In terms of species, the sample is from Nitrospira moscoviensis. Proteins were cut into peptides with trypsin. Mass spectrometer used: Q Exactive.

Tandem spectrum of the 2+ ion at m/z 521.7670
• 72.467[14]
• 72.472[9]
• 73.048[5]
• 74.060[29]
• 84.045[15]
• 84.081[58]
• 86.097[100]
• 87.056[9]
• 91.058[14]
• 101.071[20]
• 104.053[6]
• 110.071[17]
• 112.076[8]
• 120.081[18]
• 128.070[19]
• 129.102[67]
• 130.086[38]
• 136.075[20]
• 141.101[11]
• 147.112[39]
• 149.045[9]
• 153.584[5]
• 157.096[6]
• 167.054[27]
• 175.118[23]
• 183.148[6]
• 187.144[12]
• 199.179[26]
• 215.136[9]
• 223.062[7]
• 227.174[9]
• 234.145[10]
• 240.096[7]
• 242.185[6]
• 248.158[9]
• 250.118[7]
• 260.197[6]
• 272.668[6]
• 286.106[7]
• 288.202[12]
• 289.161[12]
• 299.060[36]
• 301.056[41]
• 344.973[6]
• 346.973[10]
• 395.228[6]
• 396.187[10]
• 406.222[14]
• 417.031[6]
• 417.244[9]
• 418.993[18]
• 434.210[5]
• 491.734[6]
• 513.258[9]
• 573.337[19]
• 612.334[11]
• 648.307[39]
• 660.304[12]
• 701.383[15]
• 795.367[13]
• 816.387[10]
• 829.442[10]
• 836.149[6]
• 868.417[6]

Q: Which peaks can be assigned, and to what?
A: 147.112: y1, 248.158: y2, 395.228: y3, 434.210: b3, 648.307: b5, 795.367: b6, 129.102: y1-18, 130.086: y1-17, 87.056: a1, 250.118: a2, 406.222: a3, 513.258: parent-17^2, 74.060: Imm-T, 84.081: Imm-K-17, 120.081: Imm-F, 136.075: Imm-Y

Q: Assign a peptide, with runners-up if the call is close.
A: NYRVDFTK (95%)

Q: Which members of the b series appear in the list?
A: b3, b5 and b6.

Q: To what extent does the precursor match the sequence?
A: We calculate m/z 521.7694, so the error is -4.7 ppm.